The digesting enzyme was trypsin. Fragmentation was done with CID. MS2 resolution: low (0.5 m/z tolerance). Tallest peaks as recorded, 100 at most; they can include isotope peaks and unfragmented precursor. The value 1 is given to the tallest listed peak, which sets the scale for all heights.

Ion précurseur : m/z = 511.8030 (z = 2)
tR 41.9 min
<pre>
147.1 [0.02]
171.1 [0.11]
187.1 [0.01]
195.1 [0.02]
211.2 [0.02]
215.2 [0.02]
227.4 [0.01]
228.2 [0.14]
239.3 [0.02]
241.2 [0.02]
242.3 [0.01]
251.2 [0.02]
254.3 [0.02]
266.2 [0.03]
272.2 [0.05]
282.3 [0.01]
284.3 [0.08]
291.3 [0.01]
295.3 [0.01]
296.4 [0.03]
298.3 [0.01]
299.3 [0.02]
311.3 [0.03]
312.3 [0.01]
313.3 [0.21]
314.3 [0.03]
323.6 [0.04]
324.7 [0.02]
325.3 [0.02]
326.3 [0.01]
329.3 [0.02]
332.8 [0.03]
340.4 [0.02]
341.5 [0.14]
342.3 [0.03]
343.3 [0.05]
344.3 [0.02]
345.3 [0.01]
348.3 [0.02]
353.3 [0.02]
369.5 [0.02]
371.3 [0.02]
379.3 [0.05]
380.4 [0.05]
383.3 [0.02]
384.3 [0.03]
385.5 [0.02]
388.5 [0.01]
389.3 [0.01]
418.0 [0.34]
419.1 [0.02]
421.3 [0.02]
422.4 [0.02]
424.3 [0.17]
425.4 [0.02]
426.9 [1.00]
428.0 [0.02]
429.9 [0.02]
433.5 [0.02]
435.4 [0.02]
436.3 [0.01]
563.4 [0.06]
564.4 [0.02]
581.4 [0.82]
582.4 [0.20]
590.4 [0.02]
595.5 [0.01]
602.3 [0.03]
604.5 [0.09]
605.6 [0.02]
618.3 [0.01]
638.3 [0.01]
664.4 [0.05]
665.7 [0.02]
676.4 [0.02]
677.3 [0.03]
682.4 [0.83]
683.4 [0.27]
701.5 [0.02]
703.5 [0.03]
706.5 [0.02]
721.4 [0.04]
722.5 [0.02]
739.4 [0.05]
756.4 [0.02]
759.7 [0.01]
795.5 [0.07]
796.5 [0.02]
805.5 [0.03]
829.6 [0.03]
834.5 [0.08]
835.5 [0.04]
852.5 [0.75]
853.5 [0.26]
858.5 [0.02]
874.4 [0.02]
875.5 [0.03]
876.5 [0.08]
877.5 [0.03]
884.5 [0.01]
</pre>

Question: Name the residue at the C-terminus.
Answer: Residue: lysine (K).

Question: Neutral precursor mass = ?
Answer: 1021.591 Da, obtained as 2 × (m/z − 1.00728).

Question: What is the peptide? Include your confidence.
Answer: AVGLTPTVHK (0.99)

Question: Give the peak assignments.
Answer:
ion	m/z
b2	171.1
b3	228.2
y2-18	266.2
y2	284.3
a4	313.3
y3	383.3
b5-18	424.3
b5-18+i	425.4
y8^2	426.9
y5-18	563.4
y5	581.4
y5+i	582.4
y6-18	664.4
y6	682.4
y6+i	683.4
b8-18	721.4
b8-18+i	722.5
b8	739.4
y7	795.5
y7+i	796.5
y8-18	834.5
y8	852.5
y8+i	853.5
b9	876.5
b9+i	877.5

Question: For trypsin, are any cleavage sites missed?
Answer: No missed sites.

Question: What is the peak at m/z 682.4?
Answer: It is y6 at m/z 682.4: the last 6 residues (TPTVHK), charge 1+.